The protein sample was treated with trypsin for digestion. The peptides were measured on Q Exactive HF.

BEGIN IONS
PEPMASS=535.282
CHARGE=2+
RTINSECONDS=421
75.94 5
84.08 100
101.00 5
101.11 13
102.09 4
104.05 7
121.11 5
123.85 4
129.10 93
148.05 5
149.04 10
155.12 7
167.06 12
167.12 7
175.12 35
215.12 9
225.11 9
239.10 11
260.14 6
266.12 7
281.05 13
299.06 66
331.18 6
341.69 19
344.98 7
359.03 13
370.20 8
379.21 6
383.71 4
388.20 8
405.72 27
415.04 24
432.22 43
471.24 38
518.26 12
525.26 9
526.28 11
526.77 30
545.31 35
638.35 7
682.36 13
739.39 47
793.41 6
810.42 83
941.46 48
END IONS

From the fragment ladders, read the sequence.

At charge 2+, a precursor m/z of 535.282 gives a neutral mass of 1068.549 Da.

From the C-terminus, the y series, with water plus one proton (19.018) as its origin:
y1 175.12: +156.10 = R
y ion 432.22: +257.10 = a mass that would fit A + W, or E + Q
y ion 545.31: +113.09 = L/I
y ion 682.36: +137.05 = H
y ion 739.39: +57.03 = G
y ion 810.42: +71.03 = A
y ion 941.46: +131.04 = M
From the last y ion to the intact peptide (MH+): 128.10 = K

b ions read from the N-terminal end; the starting point is a proton (1.007):
b2 260.14: +259.13 = a mass that would fit K + M
b3 331.18: +71.04 = A
b4 388.20: +57.02 = G
b5 525.26: +137.06 = H
b6 638.35: +113.09 = L/I

Combined: KMAGHL(257.10 Da)R. These steps give only the mass of each gap. Read L as L or I.

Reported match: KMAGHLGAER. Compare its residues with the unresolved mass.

257.10: GAE, 257.101 by calculation
Whole peptide: calculated 1068.550 Da, measured 1068.549.

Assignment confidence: 99%
Fragment matches: immonium K-NH3 (84.08) | y8 (810.42) | y9 (941.46) | y7 (739.39) | y4 (432.22) | y9(2+) (471.24) | y5 (545.31) | y1 (175.12) | precursor-NH3(2+) (526.77) | y8(2+) (405.72) | y6(2+) (341.69) | a1 (101.11) | y6 (682.36) | precursor-H2O(2+) (526.28) | b5 (525.26) | y7(2+) (370.20) | b4 (388.20) | b6 (638.35) | immonium M (104.05) | AGH internal (266.12) | b3 (331.18) | b2 (260.14)